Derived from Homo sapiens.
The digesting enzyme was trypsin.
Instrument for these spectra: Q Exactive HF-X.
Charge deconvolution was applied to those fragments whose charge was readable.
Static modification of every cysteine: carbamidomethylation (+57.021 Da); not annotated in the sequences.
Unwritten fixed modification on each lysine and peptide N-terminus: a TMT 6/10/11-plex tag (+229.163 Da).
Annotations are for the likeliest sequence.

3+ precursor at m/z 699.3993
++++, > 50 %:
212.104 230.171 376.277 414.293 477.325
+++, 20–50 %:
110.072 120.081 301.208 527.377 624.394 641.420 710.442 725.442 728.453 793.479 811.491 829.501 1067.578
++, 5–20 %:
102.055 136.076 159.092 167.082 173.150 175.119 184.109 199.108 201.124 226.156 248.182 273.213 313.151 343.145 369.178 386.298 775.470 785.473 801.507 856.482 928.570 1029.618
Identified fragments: y(1)+ at 376.277; y(2)+ at 477.325; y(3)+ at 624.394; y(4)+ at 725.442; y(5)+ at 856.482; y(7)+ at 1067.578; b(1)+ at 301.208; b(2)+ at 414.293; b(3)+ at 527.377; b(4)+ at 641.420; b(5)+ at 728.453; b(6)+ at 829.501; b(7)+ at 928.570; b(8)+ at 1029.618; b(5)-H2O+ at 710.442; b(6)-H2O+ at 811.491; a(1)+ at 273.213; a(2)+ at 386.298; a(6)+ at 801.507; int PN-CO at 184.109; int TP at 199.108; int TV at 201.124; int PN at 212.104; int TPN at 313.151; int PNM at 343.145; imm F at 120.081; intact tag at 230.171
ID: AIINSTVTPNMTFTK
Certainty: secure, 99%
Mods: only the fixed ones | Elemental formula: C88[13C]8H160N20[15N]2O27S | Monoisotopic mass: 2095.1753 Da | Backbone bonds with an ion: 13 of 14 | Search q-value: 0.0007 | Source protein: Homer protein homolog 3 (HOMER3, Q9NSC5) | Position in protein: 58-72 | Observed mass: 2095.176 Da | Order not fixed by the main ion series: P9-N10